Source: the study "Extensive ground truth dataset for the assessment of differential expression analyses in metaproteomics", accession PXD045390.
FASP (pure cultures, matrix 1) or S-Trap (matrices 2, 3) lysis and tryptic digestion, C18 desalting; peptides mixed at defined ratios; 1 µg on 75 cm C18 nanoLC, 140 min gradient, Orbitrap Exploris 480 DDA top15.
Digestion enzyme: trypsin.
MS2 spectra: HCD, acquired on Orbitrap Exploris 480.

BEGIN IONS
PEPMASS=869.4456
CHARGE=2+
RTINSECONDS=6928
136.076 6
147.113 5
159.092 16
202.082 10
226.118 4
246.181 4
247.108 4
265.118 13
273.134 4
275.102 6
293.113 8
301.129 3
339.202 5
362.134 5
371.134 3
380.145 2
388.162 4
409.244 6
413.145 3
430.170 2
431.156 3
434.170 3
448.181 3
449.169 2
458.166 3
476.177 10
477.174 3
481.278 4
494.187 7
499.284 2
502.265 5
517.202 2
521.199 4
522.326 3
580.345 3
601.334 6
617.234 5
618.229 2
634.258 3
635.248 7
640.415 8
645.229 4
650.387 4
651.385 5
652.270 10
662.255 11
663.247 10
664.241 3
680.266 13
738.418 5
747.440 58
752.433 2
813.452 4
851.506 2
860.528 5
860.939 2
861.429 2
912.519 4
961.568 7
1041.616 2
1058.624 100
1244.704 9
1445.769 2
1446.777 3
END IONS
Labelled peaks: Imm-Y (136.08), y1 (147.11), Imm-W (159.09), internal-SN (202.08), internal-PQ (226.12), y2 (246.18), a2 (265.12), internal-NW-CO (273.13), b2-H2O (275.10), b2 (293.11), internal-NW (301.13), internal-IPQ (339.20), b3-H2O (362.13), b3 (380.15), internal-SNW (388.16), y3 (409.24), b4-H2O (476.18), b4 (494.19), internal-PQLY (502.27), y4 (522.33), internal-PQLYV (601.33), y5 (650.39), a5 (652.27), b5-H2O (662.26), b5-NH3 (663.25), b5 (680.27), y6 (747.44), y7 (860.53), p-NH3++ (860.94), y8 (961.57), y9 (1058.62), y10 (1244.70), y12 (1445.77), y12 isotope (1446.78)
Candidate peptides:
- EYSNWPTIPQLYVK (prob. 99%)
Molecular formula: C83H120N18O23; Calculated mass: 1736.8774 Da; Error: -0.4 ppm; Bonds covered: 12 of 13; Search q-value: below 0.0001; Stretches of unproven order: E1-Y2